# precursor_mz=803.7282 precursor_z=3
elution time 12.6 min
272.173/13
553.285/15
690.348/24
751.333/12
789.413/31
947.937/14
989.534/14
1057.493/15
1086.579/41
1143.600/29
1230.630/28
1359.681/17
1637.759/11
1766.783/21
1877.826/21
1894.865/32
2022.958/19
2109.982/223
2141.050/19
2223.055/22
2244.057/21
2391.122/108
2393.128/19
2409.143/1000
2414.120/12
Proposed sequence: WISKQEYDESGPSIVHRKCF - 0.99
Share of listed intensity explained: 91%
Cleavages seen: 16 of 19
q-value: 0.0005
Measured neutral mass: 2408.163 Da
Identified fragments:
553.285  y4
690.348  y5
789.413  y6
989.534  y8
1086.579  y9
1143.600  y10
1230.630  y11
1359.681  y12
1637.759  y14
1766.783  y15
1894.865  y16
947.937  y16++
2022.958  y17
2109.982  y18
2223.055  y19
2141.050  b18
2244.057  b19
1877.826  y16-NH3
272.173  a2
2409.143  precursor

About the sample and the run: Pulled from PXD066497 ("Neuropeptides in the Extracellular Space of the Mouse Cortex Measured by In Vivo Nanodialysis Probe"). Organism: Mus musculus. Protease treatment was omitted before the peptides were measured. Recorded on timsTOF Pro.